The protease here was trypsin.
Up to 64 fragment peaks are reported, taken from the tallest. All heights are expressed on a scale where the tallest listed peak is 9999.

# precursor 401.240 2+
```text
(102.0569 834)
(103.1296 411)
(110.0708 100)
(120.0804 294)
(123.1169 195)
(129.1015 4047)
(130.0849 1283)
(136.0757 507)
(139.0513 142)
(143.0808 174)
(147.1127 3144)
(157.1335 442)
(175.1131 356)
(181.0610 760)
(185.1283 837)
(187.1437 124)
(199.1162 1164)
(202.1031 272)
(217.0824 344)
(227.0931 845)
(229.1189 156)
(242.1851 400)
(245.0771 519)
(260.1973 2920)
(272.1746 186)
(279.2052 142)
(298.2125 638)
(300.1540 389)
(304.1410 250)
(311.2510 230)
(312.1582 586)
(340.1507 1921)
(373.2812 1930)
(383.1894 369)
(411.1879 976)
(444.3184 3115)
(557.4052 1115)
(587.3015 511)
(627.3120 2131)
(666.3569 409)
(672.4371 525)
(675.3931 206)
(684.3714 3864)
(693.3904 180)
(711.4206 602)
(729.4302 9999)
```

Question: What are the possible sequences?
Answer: EDLALLK (0.99)

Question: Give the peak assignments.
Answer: a(1) at 102.0569, y(1)-H2O at 129.1015, y(1)-NH3 at 130.0849, y(1) at 147.1127, a(2) at 217.0824, y(2)-H2O at 242.1851, b(2) at 245.0771, y(2) at 260.1973, y(5)^2+ at 279.2052, internal-LAL at 298.2125, internal-DLA at 300.1540, b(3)-H2O at 340.1507, y(3) at 373.2812, b(4)-H2O at 411.1879, y(4) at 444.3184, y(5) at 557.4052

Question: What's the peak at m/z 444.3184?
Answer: m/z 444.3184 is y(4): the last 4 residues (ALLK), charge 1+.

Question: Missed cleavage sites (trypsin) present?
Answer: There are none.